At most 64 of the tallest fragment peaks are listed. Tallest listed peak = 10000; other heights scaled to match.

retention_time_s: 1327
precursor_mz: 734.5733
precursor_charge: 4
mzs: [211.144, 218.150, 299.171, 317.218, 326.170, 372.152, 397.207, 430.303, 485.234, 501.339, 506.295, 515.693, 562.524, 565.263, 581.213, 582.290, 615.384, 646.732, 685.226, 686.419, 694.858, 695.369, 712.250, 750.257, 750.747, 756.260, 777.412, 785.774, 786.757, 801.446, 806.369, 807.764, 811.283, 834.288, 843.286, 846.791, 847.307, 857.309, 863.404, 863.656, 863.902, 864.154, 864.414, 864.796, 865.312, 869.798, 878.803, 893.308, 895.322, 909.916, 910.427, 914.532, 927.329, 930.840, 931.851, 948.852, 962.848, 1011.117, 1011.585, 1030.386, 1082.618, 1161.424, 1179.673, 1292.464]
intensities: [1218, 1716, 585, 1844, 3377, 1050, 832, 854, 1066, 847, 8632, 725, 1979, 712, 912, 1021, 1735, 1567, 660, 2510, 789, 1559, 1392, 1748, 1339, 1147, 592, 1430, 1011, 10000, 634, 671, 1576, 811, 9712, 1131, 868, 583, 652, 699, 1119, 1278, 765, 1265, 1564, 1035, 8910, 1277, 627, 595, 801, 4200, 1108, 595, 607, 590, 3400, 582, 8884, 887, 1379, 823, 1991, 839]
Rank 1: ADMDDHAHHMMMM[Oxidation]DAPAPLDANAIVAK, probability 90% / ADMDDHAHHMMM[Oxidation]MDAPAPLDANAIVAK, probability 5%
Too few site-determining ions to place the modification firmly.
Elemental formula: C121H191N35O40S5; Mass error: +1.7 ppm; Share of listed intensity explained: 77%; Backbone bonds with an ion: 19 of 26; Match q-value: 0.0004; Organism: Caulobacter vibrioides; Order not fixed by the main ion series: A1-H6, A26-K27
Fragment ions (best match): 801.446 -> y8; 843.286 -> b14++; 878.803 -> b15++; 1011.585 -> y10; 506.295 -> y10++; 914.532 -> y9; 962.848 -> b17++; 326.170 -> int. PLD; 686.419 -> y7; 1179.673 -> y12; 562.524 -> b14+++; 317.218 -> y3; 615.384 -> y6; 218.150 -> y2; 646.732 -> b11++; 785.774 -> b13++; 712.250 -> b12++; 1082.618 -> y11; 211.144 -> int. PL; 756.260 -> b7; 927.329 -> b16++; 372.152 -> int. DANA; 869.798 -> b15-H2O++; 582.290 -> int. PLDANA; 581.213 -> b10++; 1030.386 -> b9; 430.303 -> y4; 501.339 -> y5; 1292.464 -> b11; 397.207 -> int. APLD; 1161.424 -> b10; 834.288 -> b14-H2O++; 515.693 -> b9++; 685.226 -> b6; 299.171 -> int. NAI

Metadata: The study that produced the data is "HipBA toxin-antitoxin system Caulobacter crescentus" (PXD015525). The sample comes from Caulobacter vibrioides NA1000. Proteolytic enzyme: trypsin. Which instrument and fragmentation? Q Exactive and HCD.